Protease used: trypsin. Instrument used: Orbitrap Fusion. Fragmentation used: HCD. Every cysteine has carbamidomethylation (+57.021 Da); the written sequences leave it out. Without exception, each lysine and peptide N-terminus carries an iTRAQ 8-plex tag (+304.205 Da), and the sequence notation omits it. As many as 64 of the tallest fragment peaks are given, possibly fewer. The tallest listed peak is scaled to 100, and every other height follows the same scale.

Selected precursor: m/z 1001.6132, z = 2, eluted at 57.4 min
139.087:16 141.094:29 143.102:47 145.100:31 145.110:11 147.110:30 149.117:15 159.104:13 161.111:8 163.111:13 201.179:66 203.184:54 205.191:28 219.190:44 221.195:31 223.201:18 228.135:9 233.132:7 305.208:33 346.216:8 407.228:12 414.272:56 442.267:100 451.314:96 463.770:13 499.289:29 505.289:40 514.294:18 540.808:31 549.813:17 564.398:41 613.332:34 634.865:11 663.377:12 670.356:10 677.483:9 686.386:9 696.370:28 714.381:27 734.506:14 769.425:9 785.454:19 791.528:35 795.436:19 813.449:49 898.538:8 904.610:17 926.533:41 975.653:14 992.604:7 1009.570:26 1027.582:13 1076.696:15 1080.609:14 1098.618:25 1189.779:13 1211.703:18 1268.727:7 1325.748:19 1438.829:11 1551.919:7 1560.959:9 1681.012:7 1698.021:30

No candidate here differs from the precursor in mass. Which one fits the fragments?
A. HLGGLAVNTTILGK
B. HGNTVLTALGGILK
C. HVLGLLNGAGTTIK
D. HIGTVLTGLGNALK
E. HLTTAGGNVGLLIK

It's B: HGNTVLTALGGILK.

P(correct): 0.99
Matched peaks: 228.135 int(LGG); 414.272 a1; 442.267 b1; 451.314 y1; 499.289 b2; 505.289 b7-H2O++; 514.294 b7++; 540.808 b8-H2O++; 549.813 b8++; 564.398 y2; 613.332 b3; 634.865 b10++; 663.377 b11++; 677.483 y3; 686.386 a4; 696.370 b4-H2O; 714.381 b4; 734.506 y4; 785.454 a5; 791.528 y5; 795.436 b5-H2O; 813.449 b5; 898.538 a6; 904.610 y6; 926.533 b6; 975.653 y7; 992.604 precursor-H2O++; 1009.570 b7-H2O; 1027.582 b7; 1076.696 y8; 1080.609 b8-H2O; 1098.618 b8; 1189.779 y9; 1211.703 b9; 1268.727 b10; 1325.748 b11; 1438.829 b12; 1551.919 b13; 1560.959 y13